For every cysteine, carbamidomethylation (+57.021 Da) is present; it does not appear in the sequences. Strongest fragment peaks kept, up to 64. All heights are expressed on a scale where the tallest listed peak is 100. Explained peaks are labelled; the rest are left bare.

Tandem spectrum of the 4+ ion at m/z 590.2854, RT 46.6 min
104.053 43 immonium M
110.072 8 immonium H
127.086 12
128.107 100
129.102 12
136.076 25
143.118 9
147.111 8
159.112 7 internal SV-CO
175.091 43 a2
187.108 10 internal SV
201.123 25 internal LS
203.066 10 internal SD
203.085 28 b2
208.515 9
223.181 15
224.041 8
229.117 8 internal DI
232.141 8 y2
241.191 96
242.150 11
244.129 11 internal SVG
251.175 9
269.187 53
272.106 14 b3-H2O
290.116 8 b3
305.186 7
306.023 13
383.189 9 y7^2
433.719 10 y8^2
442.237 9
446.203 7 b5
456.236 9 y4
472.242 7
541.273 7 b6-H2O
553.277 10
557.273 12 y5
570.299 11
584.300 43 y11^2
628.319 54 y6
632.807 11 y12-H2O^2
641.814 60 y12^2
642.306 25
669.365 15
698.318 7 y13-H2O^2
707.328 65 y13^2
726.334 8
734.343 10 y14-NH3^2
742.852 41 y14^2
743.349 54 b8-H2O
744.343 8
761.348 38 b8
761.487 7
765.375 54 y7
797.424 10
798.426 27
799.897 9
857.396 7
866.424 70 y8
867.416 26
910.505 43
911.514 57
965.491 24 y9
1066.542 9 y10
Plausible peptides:
* MASVGLSDIAMDTTVTHATSHGR (confidence 0.99)
Modifications: none
Chemical formula: C96H160N30O35S2
Calculated mass: 2357.1104 Da
Matched intensity: 55%
Cleavages seen: 16 of 22
Protein: Basement membrane-specific heparan sulfate proteoglycan core protein (HSPG2, P98160)
Residues: 702-724
Taxon: Homo sapiens
Precursor neutral mass: 2357.112 Da

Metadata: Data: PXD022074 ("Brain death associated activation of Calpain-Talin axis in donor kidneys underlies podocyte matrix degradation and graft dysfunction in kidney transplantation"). Sampled organism(s): Homo sapiens. Recorded for this sample: run type: fraction series; material: kidney cortex biopsy, pooled; fraction: gel slice 03. Proteins were cut into peptides with trypsin. The measurements were made on Q Exactive HF.